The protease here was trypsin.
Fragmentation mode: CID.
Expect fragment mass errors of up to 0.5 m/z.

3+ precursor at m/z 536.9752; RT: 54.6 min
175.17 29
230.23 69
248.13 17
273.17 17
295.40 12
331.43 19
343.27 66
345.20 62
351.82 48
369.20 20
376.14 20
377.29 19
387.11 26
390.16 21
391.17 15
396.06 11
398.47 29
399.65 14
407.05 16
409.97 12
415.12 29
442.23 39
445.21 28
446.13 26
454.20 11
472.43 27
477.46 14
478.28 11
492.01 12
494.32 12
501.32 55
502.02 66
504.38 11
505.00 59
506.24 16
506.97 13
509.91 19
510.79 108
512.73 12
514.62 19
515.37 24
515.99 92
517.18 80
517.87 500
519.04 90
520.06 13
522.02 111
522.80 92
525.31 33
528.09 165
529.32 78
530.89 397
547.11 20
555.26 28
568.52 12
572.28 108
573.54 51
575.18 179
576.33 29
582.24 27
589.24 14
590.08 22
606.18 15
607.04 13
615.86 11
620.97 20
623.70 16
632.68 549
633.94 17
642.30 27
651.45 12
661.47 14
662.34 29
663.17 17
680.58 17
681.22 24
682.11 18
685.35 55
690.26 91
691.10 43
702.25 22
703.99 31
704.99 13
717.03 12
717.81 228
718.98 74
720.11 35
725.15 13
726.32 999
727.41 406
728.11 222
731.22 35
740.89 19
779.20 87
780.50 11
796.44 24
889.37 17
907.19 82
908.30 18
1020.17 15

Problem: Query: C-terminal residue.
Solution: Arginine, i.e. R.

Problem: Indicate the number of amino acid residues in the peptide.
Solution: It contains 10 residues.

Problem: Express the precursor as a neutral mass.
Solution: Multiplying (m/z − 1.00728) by 3 gives a neutral mass of 1607.904 Da.

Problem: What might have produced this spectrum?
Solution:
1. [TMT6plex]-DTEGFQIGK[TMT6plex]R 99%

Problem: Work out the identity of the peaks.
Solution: 175.17: y1, 345.20: b1, 390.16: b5++, 510.79: b7++, 517.87: y7++, 530.89: p-H2O+++, 572.28: y3-NH3, 575.18: b3, 576.33: b3 isotope, 582.24: y8++, 632.68: y9++, 685.35: y4-NH3, 702.25: y4, 717.81: b9++, 779.20: b5, 907.19: b6, 908.30: b6 isotope

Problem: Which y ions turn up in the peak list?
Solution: y1, y4, y7, y8 and y9.